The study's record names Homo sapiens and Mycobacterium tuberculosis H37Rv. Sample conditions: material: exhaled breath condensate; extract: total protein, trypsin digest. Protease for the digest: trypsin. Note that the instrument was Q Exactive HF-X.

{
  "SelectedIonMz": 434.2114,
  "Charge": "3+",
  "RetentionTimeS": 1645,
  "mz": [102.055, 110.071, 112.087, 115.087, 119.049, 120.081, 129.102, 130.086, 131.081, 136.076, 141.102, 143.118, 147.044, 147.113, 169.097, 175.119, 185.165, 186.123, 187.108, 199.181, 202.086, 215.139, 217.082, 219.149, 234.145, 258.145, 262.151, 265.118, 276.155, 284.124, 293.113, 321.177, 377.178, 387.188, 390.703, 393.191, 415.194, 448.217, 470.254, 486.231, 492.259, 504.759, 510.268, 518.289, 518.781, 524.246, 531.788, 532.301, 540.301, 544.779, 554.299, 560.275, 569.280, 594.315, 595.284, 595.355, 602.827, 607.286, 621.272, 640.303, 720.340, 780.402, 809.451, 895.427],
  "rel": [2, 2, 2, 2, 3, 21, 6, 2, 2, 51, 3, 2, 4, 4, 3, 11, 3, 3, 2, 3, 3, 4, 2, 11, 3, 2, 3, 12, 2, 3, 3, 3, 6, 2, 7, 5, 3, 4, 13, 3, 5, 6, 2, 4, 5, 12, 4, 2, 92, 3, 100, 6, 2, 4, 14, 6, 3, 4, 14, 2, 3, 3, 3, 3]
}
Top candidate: YELDK[Carbamidomethyl]AFSDR [0.90]
Elemental formula: C57H85N15O20
Protein match: Complement C3 (C3, P01024)
Location: 1432-1441
Organism: Homo sapiens
Measured neutral mass: 1299.612 Da
Order not shown by the fragments: S8-D9
Interpreted peaks: y1 (175.119) | y3 (377.178) | y4 (524.246) | y5 (595.284) | y6 (780.402) | y6²⁺ (390.703) | y7 (895.427) | y7²⁺ (448.217) | y8²⁺ (504.759) | y9²⁺ (569.280) | b2 (293.113) | y9-H2O²⁺ (560.275) | a2 (265.118) | Imm-E (102.055) | Imm-R-NH3 (112.087) | Imm-F (120.081) | Imm-Y (136.076)